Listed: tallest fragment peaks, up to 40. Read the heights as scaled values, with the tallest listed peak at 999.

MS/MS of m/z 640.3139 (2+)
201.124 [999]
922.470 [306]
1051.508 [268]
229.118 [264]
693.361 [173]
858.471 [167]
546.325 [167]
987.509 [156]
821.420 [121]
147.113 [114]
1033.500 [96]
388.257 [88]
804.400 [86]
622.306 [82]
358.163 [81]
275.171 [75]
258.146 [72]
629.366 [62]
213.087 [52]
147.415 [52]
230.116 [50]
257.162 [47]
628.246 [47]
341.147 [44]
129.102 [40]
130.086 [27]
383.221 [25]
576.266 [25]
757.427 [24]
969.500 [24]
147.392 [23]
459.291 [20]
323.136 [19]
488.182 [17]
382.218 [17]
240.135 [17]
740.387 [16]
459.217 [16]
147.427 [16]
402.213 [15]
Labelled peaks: 147.11 is y1 +K; 275.17 is y2 +Q; 388.26 is y3 +L; 459.29 is y4 +A; 546.33 is y5 +S; 693.36 is y6 +M[+15.9949]; 821.42 is y7 +Q; 922.47 is y8 +T; 1051.51 is y9 +E; 229.12 is b2 +DI; 358.16 is b3 +E; 129.10 is y1-H2O; 130.09 is y1-NH3; 257.16 is y2-H2O; 258.15 is y2-NH3; 629.37 is y6-CH4SO; 757.43 is y7-CH4SO; 804.40 is y7-NH3; 402.21 is y7-H2O²⁺; 858.47 is y8-CH4SO; 987.51 is y9-CH4SO; 1033.50 is y9-H2O; 201.12 is a2
Candidates: {"DIETQM[+15.9949]SALQK": "confident"}
Modified residues: oxidation on M6; Backbone bonds with an ion: 9 of 10; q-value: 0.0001; Source protein: Myosin heavy chain 95F isoform X1 (LOC113500466, A0A7E5W9C5); Position in protein: 903-913; Species: Trichoplusia ni; Precursor neutral mass: 1278.613 Da

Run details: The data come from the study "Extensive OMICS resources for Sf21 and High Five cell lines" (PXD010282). The study covers Spodoptera frugiperda and Trichoplusia ni. Proteolysis was carried out with trypsin. The peak lists were processed by MaxQuant, which moves fragments of known charge to their 1+ m/z.